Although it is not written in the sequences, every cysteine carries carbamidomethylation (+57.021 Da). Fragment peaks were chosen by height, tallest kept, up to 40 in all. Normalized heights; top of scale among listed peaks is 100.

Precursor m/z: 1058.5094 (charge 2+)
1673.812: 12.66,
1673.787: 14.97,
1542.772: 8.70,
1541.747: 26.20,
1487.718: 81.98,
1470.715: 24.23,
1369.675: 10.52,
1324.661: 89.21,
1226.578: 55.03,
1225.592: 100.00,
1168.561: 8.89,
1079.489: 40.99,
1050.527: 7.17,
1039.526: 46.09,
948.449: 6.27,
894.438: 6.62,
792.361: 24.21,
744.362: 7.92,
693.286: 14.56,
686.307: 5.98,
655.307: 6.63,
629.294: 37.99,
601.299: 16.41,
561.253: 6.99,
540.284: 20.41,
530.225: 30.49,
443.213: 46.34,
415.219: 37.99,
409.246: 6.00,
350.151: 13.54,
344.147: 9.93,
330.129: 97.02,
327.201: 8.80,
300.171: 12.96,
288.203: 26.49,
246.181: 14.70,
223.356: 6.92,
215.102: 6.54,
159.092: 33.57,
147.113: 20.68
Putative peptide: VDDLWYVGEGAKQDMYVK
Certainty: 99%
Also possible: none found
Molecular formula: C96H142N22O30S
Monoisotopic mass: 2114.9983 Da
Precursor error: +2.8 ppm
Backbone bonds with an ion: 13 of 17
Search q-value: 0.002
Protein: Uncharacterized protein (NVIE_027290, A0A060HPE4)
Residues: 125-142
Precursor neutral mass: 2115.004 Da
Residues the ladder does not order: V1-D2, G10-Q13
Explained peaks: 147.113 (y1) | 159.092 (Imm-W) | 215.102 (b2) | 246.181 (y2) | 300.171 (int(LW)) | 330.129 (b3) | 344.147 (int(DDL)) | 350.151 (int(WY)) | 409.246 (y3) | 415.219 (a4) | 443.213 (b4) | 530.225 (int(DDLW)) | 540.284 (y4) | 601.299 (a5) | 629.294 (b5) | 655.307 (y5) | 744.362 (y13^2) | 792.361 (b6) | 894.438 (y7-NH3) | 948.449 (b8) | 1039.526 (y9) | 1168.561 (y10) | 1225.592 (y11) | 1324.661 (y12) | 1470.715 (y13-NH3) | 1487.718 (y13) | 1673.787 (y14)

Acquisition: The sample is from Nitrososphaera viennensis EN76. The sample: strain: EN76; material: cells; treatment: copper limitation (TETA chelator); time: 13 days; extract: TRIzol protein extract. Proteins were cut into peptides with trypsin. Data acquired on Q Exactive Plus. Peaks come from MaxQuant's processed lists, in which most multiply charged fragments are given as 1+.